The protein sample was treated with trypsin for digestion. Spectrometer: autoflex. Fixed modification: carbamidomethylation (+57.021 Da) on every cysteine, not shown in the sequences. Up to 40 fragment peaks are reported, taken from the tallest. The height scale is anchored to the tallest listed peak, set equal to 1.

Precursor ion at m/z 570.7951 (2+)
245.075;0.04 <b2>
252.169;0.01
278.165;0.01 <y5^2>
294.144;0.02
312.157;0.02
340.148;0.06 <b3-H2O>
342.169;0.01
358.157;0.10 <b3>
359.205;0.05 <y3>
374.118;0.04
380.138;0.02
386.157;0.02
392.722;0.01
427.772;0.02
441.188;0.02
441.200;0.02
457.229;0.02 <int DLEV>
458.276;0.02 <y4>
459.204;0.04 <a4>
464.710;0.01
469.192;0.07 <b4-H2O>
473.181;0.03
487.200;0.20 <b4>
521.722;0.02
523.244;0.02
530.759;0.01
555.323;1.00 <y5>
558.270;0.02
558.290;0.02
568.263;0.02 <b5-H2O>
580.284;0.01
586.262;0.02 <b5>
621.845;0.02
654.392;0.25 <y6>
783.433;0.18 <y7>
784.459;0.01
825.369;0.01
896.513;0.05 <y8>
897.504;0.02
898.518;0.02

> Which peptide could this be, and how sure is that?
EDLEVPVPSR - 99%

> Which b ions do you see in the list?
b2, b3, b4 and b5.

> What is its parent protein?
cAMP-dependent protein kinase type II-alpha regulatory subunit (PRKAR2A, P13861), residues 84 to 93.

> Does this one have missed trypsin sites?
No, none.

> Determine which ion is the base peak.
That peak, m/z 555.323, is y5: the last 5 residues (PVPSR), charge 1+.